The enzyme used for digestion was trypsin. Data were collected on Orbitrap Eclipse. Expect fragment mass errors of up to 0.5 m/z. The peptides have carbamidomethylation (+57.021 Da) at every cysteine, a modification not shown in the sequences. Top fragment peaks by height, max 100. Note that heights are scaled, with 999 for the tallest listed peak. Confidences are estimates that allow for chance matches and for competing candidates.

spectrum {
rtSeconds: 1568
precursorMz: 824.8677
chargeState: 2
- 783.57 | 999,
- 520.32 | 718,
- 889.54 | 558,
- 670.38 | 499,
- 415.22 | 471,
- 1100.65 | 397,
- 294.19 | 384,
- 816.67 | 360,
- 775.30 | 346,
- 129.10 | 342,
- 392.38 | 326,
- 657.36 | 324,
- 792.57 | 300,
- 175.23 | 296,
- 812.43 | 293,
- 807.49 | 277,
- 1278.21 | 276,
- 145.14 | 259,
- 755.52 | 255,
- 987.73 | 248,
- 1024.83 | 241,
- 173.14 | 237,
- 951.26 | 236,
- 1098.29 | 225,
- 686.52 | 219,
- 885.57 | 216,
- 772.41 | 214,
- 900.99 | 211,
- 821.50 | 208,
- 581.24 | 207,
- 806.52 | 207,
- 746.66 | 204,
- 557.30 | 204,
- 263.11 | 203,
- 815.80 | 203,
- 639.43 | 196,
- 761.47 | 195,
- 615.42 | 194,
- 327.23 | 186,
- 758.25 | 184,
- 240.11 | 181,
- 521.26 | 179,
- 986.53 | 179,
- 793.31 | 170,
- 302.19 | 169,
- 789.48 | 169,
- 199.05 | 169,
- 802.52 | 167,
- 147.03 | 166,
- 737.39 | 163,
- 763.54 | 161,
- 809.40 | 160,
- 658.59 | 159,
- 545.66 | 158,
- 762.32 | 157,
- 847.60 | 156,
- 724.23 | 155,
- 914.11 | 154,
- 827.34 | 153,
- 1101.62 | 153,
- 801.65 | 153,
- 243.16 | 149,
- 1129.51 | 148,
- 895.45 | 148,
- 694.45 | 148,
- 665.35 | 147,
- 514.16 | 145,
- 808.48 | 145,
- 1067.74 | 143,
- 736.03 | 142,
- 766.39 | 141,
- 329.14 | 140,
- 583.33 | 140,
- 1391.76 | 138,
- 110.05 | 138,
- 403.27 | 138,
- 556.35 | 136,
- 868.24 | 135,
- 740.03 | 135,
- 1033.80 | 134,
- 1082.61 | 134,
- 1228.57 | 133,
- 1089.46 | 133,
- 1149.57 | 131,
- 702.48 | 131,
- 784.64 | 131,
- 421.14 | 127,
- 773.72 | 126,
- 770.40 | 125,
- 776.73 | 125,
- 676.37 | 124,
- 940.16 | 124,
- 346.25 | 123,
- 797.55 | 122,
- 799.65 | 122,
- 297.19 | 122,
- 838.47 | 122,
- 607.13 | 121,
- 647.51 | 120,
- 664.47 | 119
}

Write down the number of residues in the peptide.
It has 14 residues.

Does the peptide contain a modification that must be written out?
Yes. Mods: oxidation on M1.

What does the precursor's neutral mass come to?
Multiplying (m/z − 1.00728) by 2 gives a neutral mass of 1647.721 Da.

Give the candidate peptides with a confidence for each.
- M[+15.9949]DGTQNTIDHPEFK (99%)

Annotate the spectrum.
110.05 [immonium H], 129.10 [y1-H2O], 147.03 [y1], 263.11 [b2], 294.19 [y2], 302.19 [b3-H2O], 403.27 [b4-H2O], 421.14 [b4], 520.32 [y4], 657.36 [y5], 665.35 [y11^2], 772.41 [y6], 815.80 [parent-H2O^2], 885.57 [y7], 986.53 [y8], 1100.65 [y9], 1101.62 [y9 iso1], 1129.51 [b10], 1228.57 [y10]

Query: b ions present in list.
b2, b4 and b10.

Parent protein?
protein disulfide-isomerase (TGME49_238040, S8GGD3), residues 1315 to 1328.

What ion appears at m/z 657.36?
Peak at m/z 657.36, assigned y5: the last 5 residues (HPEFK), charge 1+.